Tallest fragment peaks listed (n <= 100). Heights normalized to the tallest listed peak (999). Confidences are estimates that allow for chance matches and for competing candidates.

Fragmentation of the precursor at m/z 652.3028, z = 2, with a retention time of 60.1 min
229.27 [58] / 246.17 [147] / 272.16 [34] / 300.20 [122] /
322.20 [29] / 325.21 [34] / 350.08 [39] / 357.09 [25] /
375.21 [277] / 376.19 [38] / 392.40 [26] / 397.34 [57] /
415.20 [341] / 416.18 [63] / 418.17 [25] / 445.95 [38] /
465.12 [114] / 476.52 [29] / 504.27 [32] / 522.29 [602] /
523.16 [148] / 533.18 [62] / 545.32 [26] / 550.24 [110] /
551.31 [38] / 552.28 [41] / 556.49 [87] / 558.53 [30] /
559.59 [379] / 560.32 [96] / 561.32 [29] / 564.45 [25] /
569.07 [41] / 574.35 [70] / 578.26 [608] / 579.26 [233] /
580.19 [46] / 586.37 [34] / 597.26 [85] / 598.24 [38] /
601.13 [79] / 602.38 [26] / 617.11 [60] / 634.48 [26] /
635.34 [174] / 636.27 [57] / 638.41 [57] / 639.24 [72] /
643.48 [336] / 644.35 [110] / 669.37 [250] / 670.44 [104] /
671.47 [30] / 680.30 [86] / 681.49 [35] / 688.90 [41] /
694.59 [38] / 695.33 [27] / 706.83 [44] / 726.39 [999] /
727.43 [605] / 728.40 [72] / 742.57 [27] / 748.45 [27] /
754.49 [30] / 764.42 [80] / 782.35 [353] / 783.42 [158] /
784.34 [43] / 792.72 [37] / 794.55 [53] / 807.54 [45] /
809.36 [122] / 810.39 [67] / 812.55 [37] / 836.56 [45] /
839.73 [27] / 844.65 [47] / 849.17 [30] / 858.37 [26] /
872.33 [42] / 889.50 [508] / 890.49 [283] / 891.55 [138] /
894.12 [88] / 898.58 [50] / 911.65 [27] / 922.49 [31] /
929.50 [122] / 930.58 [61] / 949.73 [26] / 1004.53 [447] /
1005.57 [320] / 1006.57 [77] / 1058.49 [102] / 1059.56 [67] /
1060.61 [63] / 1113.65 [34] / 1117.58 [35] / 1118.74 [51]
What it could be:
  ADIDYGFFEAR: 99%
Modifications: none
Formula: C60H82N14O19
Calculated monoisotopic mass: 1302.5881 Da
Mass error: +2.3 ppm
Bond coverage: 8 of 10
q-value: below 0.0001
Protein: Small ribosomal subunit protein uS3 (rpsC, U1F7X7)
Residues: 179-189
Organism: Cutibacterium granulosum
Assigned peaks: {"y2+": 246.17, "a3+": 272.16, "b3+": 300.20, "y3+": 375.21, "y3+ isotope": 376.19, "b4+": 415.20, "b4+ isotope": 416.18, "y4-H2O+": 504.27, "y4+": 522.29, "y4+ isotope": 523.16, "a5+ or y9-H2O++": 550.24, "y9++": 559.59, "b5-H2O+": 560.32, "b5-H2O+ isotope": 561.32, "b5+": 578.26, "b5+ isotope": 579.26, "b6+": 635.34, "b6+ isotope": 636.27, "precursor-H2O++": 643.48, "y5+": 669.37, "y5+ isotope": 670.44, "y6+": 726.39, "y6+ isotope": 727.43, "b7-H2O+": 764.42, "b7+": 782.35, "b7+ isotope": 783.42, "y7+": 889.50, "y7+ isotope": 890.49, "b8+": 929.50, "b8+ isotope": 930.58, "y8+": 1004.53, "y8+ isotope": 1005.57, "b9+": 1058.49, "b9+ isotope": 1059.56, "y9+": 1117.58}

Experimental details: Biological source: Cutibacterium granulosum DSM 20700. The protease here was trypsin. Spectra were acquired by CID fragmentation; the instrument was Orbitrap Fusion Lumos. The fragment scans are low resolution (about ±0.5 m/z).